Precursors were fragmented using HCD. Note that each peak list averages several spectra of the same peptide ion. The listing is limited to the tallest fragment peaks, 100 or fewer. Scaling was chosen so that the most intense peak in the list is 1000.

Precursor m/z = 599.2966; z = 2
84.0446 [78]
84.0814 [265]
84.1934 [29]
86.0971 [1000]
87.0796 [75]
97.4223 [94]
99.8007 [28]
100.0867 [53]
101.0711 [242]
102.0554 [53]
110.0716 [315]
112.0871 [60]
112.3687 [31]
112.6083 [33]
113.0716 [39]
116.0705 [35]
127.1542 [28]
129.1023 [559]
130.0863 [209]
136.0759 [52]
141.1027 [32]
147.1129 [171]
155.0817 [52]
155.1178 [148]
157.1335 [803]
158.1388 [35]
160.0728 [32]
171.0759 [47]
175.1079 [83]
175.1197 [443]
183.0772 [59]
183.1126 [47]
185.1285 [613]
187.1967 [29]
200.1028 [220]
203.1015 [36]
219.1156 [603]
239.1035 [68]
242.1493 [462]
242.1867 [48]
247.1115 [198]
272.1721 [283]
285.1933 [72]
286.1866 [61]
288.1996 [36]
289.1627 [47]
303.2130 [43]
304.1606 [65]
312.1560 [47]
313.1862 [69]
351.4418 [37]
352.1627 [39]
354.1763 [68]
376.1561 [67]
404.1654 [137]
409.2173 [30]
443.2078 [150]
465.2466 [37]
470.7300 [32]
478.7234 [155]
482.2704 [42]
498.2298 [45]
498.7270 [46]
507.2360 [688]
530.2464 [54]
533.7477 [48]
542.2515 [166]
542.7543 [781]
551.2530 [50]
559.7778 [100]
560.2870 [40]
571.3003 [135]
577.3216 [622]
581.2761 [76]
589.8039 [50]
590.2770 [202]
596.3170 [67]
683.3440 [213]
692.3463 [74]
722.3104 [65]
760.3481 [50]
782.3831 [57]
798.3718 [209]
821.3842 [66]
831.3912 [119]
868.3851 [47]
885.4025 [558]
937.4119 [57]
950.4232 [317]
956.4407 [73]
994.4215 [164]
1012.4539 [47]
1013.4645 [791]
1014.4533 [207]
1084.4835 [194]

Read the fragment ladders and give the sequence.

The precursor's neutral mass is 1196.579 Da, given m/z 599.2966 and charge 2+.

y-ion series, C-terminus onward, starting at 19.018 (water plus a proton):
y1 175.1197: +156.1019 = R
y2 354.1763: +179.0566 = Y(+15.99)
y3 482.2704: +128.0941 = K
y4 596.3170: +114.0466 = N
y5 683.3440: +87.0270 = S
y6 798.3718: +115.0278 = D
y7 885.4025: +87.0307 = S
y8 956.4407: +71.0382 = A
y9 1013.4645: +57.0238 = G
Gap between the last y ion and the whole peptide (MH+): 184.12 = possibly A + L/I

b-ion series, N-terminus onward, starting at 1.007 (a proton):
b2 185.1285: +184.1212 = possibly A + L/I
b3 242.1493: +57.0208 = G
b4 313.1862: +71.0369 = A

Sequence with mass gaps: {184.1212}GASDSNKY(+15.99)R.

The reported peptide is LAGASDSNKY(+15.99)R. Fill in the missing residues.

Gap 184.1212 -> LA (184.121)
Whole peptide: calculated 1196.579 Da, measured 1196.579.

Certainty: firm, 99%
Assigned peaks: 175.1197 [y1] | 354.1763 [y2] | 482.2704 [y3] | 596.3170 [y4] | 683.3440 [y5] | 798.3718 [y6] | 885.4025 [y7] | 443.2078 [y7^2+] | 956.4407 [y8] | 478.7234 [y8^2+] | 1013.4645 [y9] | 507.2360 [y9^2+] | 542.7543 [y10^2+] | 185.1285 [b2] | 242.1493 [b3] | 313.1862 [b4] | 465.2466 [y3-NH3] | 868.3851 [y7-NH3] | 498.2298 [y9-H2O^2+] | 498.7270 [y9-NH3^2+] | 533.7477 [y10-H2O^2+] | 157.1335 [a2] | 285.1933 [a4] | 200.1028 [int(AGA)] | 84.0814 [Imm-K-NH3] | 86.0971 [Imm-L/I] | 112.0871 [Imm-R-NH3] | 136.0759 [Imm-Y] | 158.1388 [a2 iso1] | 1014.4533 [y9 iso1]